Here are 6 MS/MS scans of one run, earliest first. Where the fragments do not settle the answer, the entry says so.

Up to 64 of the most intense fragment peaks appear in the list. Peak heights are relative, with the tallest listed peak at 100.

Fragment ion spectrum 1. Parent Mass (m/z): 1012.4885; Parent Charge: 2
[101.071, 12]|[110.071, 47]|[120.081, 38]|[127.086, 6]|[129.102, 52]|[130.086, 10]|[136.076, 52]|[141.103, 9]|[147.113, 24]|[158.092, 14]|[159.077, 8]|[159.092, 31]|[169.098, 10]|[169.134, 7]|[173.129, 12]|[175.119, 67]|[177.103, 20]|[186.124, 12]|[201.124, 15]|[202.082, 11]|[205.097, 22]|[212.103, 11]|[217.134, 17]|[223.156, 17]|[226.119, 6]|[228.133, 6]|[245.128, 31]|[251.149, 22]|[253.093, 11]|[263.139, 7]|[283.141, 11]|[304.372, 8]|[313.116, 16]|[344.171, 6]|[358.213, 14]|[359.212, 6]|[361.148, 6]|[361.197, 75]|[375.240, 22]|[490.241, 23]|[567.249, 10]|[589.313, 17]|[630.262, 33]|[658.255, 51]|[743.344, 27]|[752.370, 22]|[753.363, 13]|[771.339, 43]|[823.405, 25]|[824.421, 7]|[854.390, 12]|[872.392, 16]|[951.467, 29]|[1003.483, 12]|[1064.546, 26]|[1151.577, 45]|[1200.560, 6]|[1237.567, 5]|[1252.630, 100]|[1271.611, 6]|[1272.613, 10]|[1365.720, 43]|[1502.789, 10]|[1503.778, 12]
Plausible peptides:
  GFNSDHLTSLQAYVEWR selected as M+1, probability 0.99
Fragment matches:
[101.071, 12] <immonium Q>|[110.071, 47] <immonium H>|[120.081, 38] <immonium F>|[127.086, 6] <?>|[129.102, 52] <?>|[130.086, 10] <?>|[136.076, 52] <immonium Y>|[141.103, 9] <?>|[147.113, 24] <?>|[158.092, 14] <y1-NH3+>|[159.077, 8] <?>|[159.092, 31] <immonium W>|[169.098, 10] <?>|[169.134, 7] <?>|[173.129, 12] <internal SL-CO>|[175.119, 67] <y1+>|[177.103, 20] <a2+>|[186.124, 12] <?>|[201.124, 15] <internal SL>|[202.082, 11] <internal NS>|[205.097, 22] <b2+>|[212.103, 11] <?>|[217.134, 17] <?>|[223.156, 17] <internal HL-CO>|[226.119, 6] <?>|[228.133, 6] <?>|[245.128, 31] <?>|[251.149, 22] <internal HL>|[253.093, 11] <internal DH>|[263.139, 7] <internal YV>|[283.141, 11] <?>|[304.372, 8] <?>|[313.116, 16] <?>|[344.171, 6] <y2-NH3+>|[358.213, 14] <?>|[359.212, 6] <?>|[361.148, 6] <?>|[361.197, 75] <y2+>|[375.240, 22] <?>|[490.241, 23] <y3+>|[567.249, 10] <?>|[589.313, 17] <y4+>|[630.262, 33] <a6+>|[658.255, 51] <b6+>|[743.344, 27] <a7+>|[752.370, 22] <y5+>|[753.363, 13] <?>|[771.339, 43] <b7+>|[823.405, 25] <y6+>|[824.421, 7] <?>|[854.390, 12] <b8-H2O+>|[872.392, 16] <b8+>|[951.467, 29] <y7+>|[1003.483, 12] <precursor-NH3++>|[1064.546, 26] <y8+>|[1151.577, 45] <y9+>|[1200.560, 6] <b11+>|[1237.567, 5] <?>|[1252.630, 100] <y10+>|[1271.611, 6] <b12+>|[1272.613, 10] <b12+ M+1>|[1365.720, 43] <y11+>|[1502.789, 10] <y12+>|[1503.778, 12] <?>

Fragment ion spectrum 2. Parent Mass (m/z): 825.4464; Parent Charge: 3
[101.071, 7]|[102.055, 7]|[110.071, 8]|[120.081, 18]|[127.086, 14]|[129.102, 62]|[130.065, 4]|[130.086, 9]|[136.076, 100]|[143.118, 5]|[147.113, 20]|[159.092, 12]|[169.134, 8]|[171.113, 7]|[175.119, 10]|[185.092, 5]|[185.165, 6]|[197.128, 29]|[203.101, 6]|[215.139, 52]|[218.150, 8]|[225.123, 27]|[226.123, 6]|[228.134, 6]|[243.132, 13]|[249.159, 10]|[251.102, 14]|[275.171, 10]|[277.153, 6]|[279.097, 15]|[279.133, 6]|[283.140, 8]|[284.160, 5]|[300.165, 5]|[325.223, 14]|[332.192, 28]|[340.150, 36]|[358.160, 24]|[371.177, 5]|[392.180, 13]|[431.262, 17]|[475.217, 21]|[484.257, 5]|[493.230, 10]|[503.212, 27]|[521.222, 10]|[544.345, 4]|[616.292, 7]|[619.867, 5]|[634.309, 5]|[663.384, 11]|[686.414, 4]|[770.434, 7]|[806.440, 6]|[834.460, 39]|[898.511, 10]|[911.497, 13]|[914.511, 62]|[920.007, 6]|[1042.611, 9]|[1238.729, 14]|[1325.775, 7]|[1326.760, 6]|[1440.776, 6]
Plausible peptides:
  ELDYLKGAVDNP(+15.99)VKPMAAIVGGAK selected as M+2, probability 0.99
Fragment matches:
[101.071, 7] <?>|[102.055, 7] <a1+>|[110.071, 8] <?>|[120.081, 18] <?>|[127.086, 14] <?>|[129.102, 62] <y1-H2O+>|[130.065, 4] <?>|[130.086, 9] <y1-NH3+>|[136.076, 100] <immonium Y>|[143.118, 5] <internal AV-CO>|[147.113, 20] <y1+>|[159.092, 12] <?>|[169.134, 8] <?>|[171.113, 7] <internal AV>|[175.119, 10] <?>|[185.092, 5] <?>|[185.165, 6] <?>|[197.128, 29] <?>|[203.101, 6] <?>|[215.139, 52] <a2+>|[218.150, 8] <y2+>|[225.123, 27] <b2-H2O+>|[226.123, 6] <?>|[228.134, 6] <internal GAV>|[243.132, 13] <b2+>|[249.159, 10] <internal YL-CO>|[251.102, 14] <internal DY-CO>|[275.171, 10] <y3+>|[277.153, 6] <internal YL>|[279.097, 15] <internal DY>|[279.133, 6] <?>|[283.140, 8] <?>|[284.160, 5] <?>|[300.165, 5] <?>|[325.223, 14] <internal VKP>|[332.192, 28] <y4+>|[340.150, 36] <b3-H2O+>|[358.160, 24] <b3+>|[371.177, 5] <internal PMAA>|[392.180, 13] <internal LDY>|[431.262, 17] <y5+>|[475.217, 21] <?>|[484.257, 5] <internal PMAAI>|[493.230, 10] <a4+>|[503.212, 27] <b4-H2O+>|[521.222, 10] <b4+>|[544.345, 4] <y6+>|[616.292, 7] <b5-H2O+>|[619.867, 5] <?>|[634.309, 5] <b5+>|[663.384, 11] <?>|[686.414, 4] <y8+>|[770.434, 7] <?>|[806.440, 6] <?>|[834.460, 39] <?>|[898.511, 10] <?>|[911.497, 13] <y19-NH3++>|[914.511, 62] <y10+>|[920.007, 6] <y19++>|[1042.611, 9] <y11+>|[1238.729, 14] <?>|[1325.775, 7] <?>|[1326.760, 6] <?>|[1440.776, 6] <?>

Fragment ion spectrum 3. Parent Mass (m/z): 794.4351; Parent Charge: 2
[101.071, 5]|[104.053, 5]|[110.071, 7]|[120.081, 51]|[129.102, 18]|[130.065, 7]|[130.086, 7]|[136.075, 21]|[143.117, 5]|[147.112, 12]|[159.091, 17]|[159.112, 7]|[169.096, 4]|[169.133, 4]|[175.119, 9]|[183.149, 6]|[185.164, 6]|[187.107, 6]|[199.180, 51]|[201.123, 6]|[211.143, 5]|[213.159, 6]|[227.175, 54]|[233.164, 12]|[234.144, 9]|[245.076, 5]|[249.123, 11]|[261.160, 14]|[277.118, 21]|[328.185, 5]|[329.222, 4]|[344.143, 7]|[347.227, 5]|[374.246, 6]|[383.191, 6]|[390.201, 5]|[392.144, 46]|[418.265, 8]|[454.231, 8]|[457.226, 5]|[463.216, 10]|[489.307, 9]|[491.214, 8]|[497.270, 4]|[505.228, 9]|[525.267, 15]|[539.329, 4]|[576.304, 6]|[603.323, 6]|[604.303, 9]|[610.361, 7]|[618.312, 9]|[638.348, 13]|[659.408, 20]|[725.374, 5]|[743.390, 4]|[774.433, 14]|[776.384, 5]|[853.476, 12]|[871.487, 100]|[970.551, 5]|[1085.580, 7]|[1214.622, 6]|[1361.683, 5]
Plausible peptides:
  ILFEDVPN(+0.98)GLAALSK, probability 0.99
Fragment matches:
[101.071, 5] <?>|[104.053, 5] <?>|[110.071, 7] <?>|[120.081, 51] <immonium F>|[129.102, 18] <y1-H2O+>|[130.065, 7] <?>|[130.086, 7] <y1-NH3+>|[136.075, 21] <?>|[143.117, 5] <?>|[147.112, 12] <y1+>|[159.091, 17] <?>|[159.112, 7] <?>|[169.096, 4] <?>|[169.133, 4] <?>|[175.119, 9] <?>|[183.149, 6] <?>|[185.164, 6] <?>|[187.107, 6] <?>|[199.180, 51] <a2+>|[201.123, 6] <internal LS>|[211.143, 5] <?>|[213.159, 6] <?>|[227.175, 54] <b2+>|[233.164, 12] <internal LF-CO>|[234.144, 9] <y2+>|[245.076, 5] <internal ED>|[249.123, 11] <internal FE-CO>|[261.160, 14] <internal LF>|[277.118, 21] <internal FE>|[328.185, 5] <?>|[329.222, 4] <?>|[344.143, 7] <internal EDV>|[347.227, 5] <y3+>|[374.246, 6] <b3+>|[383.191, 6] <internal PN(+0.98)GL>|[390.201, 5] <internal LFE>|[392.144, 46] <internal FED>|[418.265, 8] <y4+>|[454.231, 8] <internal PN(+0.98)GLA>|[457.226, 5] <?>|[463.216, 10] <?>|[489.307, 9] <y5+>|[491.214, 8] <internal FEDV>|[497.270, 4] <?>|[505.228, 9] <internal LFED>|[525.267, 15] <internal PN(+0.98)GLAA>|[539.329, 4] <?>|[576.304, 6] <?>|[603.323, 6] <?>|[604.303, 9] <?>|[610.361, 7] <?>|[618.312, 9] <b5+>|[638.348, 13] <?>|[659.408, 20] <y7+>|[725.374, 5] <?>|[743.390, 4] <?>|[774.433, 14] <y8+>|[776.384, 5] <?>|[853.476, 12] <y9-H2O+>|[871.487, 100] <y9+>|[970.551, 5] <y10+>|[1085.580, 7] <y11+>|[1214.622, 6] <y12+>|[1361.683, 5] <y13+>

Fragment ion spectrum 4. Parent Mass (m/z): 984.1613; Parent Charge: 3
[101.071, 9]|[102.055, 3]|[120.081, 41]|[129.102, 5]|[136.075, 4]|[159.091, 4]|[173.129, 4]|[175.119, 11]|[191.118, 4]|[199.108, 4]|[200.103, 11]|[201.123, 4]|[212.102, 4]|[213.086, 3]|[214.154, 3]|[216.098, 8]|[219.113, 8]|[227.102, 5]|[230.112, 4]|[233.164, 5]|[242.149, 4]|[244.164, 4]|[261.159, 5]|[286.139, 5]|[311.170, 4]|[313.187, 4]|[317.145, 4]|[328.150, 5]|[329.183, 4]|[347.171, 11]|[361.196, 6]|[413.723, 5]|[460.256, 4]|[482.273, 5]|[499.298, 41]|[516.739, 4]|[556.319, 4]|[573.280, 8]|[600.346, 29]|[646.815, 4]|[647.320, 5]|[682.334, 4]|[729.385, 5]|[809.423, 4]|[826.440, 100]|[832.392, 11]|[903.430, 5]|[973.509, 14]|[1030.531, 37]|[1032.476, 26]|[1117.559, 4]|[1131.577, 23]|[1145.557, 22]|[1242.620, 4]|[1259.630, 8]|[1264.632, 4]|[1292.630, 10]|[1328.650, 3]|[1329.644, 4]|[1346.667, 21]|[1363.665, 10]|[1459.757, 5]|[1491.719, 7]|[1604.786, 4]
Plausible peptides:
  GFRPSSAD(+14.02)AELFAQLSQTGFPETPNLR, probability 0.75
  GFR(+14.02)PSSADAELFAQLSQTGFPETPNLR, probability 0.05
Fragment matches (first sequence):
[101.071, 9] <immonium Q>|[102.055, 3] <immonium E>|[120.081, 41] <immonium F>|[129.102, 5] <?>|[136.075, 4] <?>|[159.091, 4] <?>|[173.129, 4] <internal LS-CO>|[175.119, 11] <y1+>|[191.118, 4] <internal FA-CO>|[199.108, 4] <internal TP>|[200.103, 11] <internal AQ>|[201.123, 4] <internal LS>|[212.102, 4] <internal PN>|[213.086, 3] <?>|[214.154, 3] <internal QL-CO>|[216.098, 8] <internal SQ>|[219.113, 8] <internal FA>|[227.102, 5] <internal PE>|[230.112, 4] <internal QT>|[233.164, 5] <internal LF-CO>|[242.149, 4] <internal QL>|[244.164, 4] <?>|[261.159, 5] <internal LF>|[286.139, 5] <?>|[311.170, 4] <internal QLS-H2O>|[313.187, 4] <internal AQL>|[317.145, 4] <internal SQT>|[328.150, 5] <internal PET>|[329.183, 4] <internal QLS>|[347.171, 11] <internal FAQ>|[361.196, 6] <b3+>|[413.723, 5] <y7++>|[460.256, 4] <internal LFAQ>|[482.273, 5] <y4-NH3+>|[499.298, 41] <y4+>|[516.739, 4] <b10++>|[556.319, 4] <?>|[573.280, 8] <b11++>|[600.346, 29] <y5+>|[646.815, 4] <b12++>|[647.320, 5] <b12++ M+1>|[682.334, 4] <b13++>|[729.385, 5] <y6+>|[809.423, 4] <?>|[826.440, 100] <y7+>|[832.392, 11] <b8+>|[903.430, 5] <b9+>|[973.509, 14] <y8+>|[1030.531, 37] <y9+>|[1032.476, 26] <b10+>|[1117.559, 4] <a11+>|[1131.577, 23] <y10+>|[1145.557, 22] <b11+>|[1242.620, 4] <y11-NH3+>|[1259.630, 8] <y11+>|[1264.632, 4] <a12+>|[1292.630, 10] <b12+>|[1328.650, 3] <y12-H2O+>|[1329.644, 4] <y12-NH3+>|[1346.667, 21] <y12+>|[1363.665, 10] <b13+>|[1459.757, 5] <y13+>|[1491.719, 7] <b14+>|[1604.786, 4] <?>

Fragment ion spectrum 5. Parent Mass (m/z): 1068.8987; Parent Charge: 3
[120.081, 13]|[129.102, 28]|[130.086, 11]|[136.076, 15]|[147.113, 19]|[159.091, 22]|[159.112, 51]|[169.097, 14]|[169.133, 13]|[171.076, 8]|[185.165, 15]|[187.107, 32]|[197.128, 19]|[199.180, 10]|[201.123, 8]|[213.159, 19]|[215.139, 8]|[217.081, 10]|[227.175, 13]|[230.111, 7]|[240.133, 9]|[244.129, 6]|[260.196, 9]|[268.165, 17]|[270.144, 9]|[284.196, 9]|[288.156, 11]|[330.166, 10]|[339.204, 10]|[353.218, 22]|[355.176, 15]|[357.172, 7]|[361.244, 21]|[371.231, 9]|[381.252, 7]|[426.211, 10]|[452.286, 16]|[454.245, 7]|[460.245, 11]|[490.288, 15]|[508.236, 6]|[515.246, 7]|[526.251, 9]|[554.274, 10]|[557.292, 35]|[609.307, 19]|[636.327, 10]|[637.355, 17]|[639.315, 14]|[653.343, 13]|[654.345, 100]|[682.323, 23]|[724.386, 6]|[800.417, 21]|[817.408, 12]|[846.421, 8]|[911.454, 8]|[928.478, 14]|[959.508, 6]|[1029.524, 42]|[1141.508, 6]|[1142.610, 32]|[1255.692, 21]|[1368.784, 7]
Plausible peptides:
  SVTSGTSEQLSSDKVSELLLITQYFETLK selected as M+1, probability 0.90
Fragment matches:
[120.081, 13] <immonium F>|[129.102, 28] <y1-H2O+>|[130.086, 11] <y1-NH3+>|[136.076, 15] <immonium Y>|[147.113, 19] <y1+>|[159.091, 22] <?>|[159.112, 51] <a2+>|[169.097, 14] <b2-H2O+>|[169.133, 13] <?>|[171.076, 8] <?>|[185.165, 15] <?>|[187.107, 32] <b2+>|[197.128, 19] <?>|[199.180, 10] <?>|[201.123, 8] <?>|[213.159, 19] <?>|[215.139, 8] <?>|[217.081, 10] <?>|[227.175, 13] <?>|[230.111, 7] <?>|[240.133, 9] <?>|[244.129, 6] <?>|[260.196, 9] <y2+>|[268.165, 17] <?>|[270.144, 9] <b3-H2O+>|[284.196, 9] <?>|[288.156, 11] <b3+>|[330.166, 10] <internal SEL>|[339.204, 10] <?>|[353.218, 22] <?>|[355.176, 15] <?>|[357.172, 7] <b4-H2O+>|[361.244, 21] <y3+>|[371.231, 9] <?>|[381.252, 7] <?>|[426.211, 10] <?>|[452.286, 16] <?>|[454.245, 7] <?>|[460.245, 11] <?>|[490.288, 15] <y4+>|[508.236, 6] <?>|[515.246, 7] <b6-H2O+>|[526.251, 9] <?>|[554.274, 10] <?>|[557.292, 35] <?>|[609.307, 19] <?>|[636.327, 10] <?>|[637.355, 17] <y5+>|[639.315, 14] <?>|[653.343, 13] <?>|[654.345, 100] <?>|[682.323, 23] <?>|[724.386, 6] <?>|[800.417, 21] <y6+>|[817.408, 12] <?>|[846.421, 8] <?>|[911.454, 8] <y7-NH3+>|[928.478, 14] <y7+>|[959.508, 6] <?>|[1029.524, 42] <y8+>|[1141.508, 6] <?>|[1142.610, 32] <y9+>|[1255.692, 21] <y10+>|[1368.784, 7] <y11+>

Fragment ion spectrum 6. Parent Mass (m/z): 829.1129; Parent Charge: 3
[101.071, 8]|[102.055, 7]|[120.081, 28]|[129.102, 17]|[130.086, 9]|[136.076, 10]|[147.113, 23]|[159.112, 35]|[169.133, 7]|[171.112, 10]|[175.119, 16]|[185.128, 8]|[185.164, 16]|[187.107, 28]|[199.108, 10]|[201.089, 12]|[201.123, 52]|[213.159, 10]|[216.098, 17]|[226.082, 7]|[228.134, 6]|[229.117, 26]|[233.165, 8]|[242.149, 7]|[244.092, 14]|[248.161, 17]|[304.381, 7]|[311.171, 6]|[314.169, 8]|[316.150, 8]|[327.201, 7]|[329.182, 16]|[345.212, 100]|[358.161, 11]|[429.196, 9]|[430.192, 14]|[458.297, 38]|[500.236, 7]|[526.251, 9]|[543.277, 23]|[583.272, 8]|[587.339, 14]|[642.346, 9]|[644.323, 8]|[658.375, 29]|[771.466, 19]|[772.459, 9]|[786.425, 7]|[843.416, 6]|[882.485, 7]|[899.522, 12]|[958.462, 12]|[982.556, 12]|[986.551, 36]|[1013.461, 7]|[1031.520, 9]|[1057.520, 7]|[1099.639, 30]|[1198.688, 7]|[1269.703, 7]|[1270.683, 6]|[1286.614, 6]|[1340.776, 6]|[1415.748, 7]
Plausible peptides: unassigned

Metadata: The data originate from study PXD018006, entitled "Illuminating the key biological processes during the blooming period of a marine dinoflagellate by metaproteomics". The sample material stems from Prorocentrum donghaiense. Conditions of this sample: material: cells (field phytoplankton); setting: coastal sea, dinoflagellate bloom area; extract: tryptic peptides, high-pH reversed-phase fraction. For digestion, trypsin was used. The spectra come from Q Exactive HF, and fragmentation was by HCD.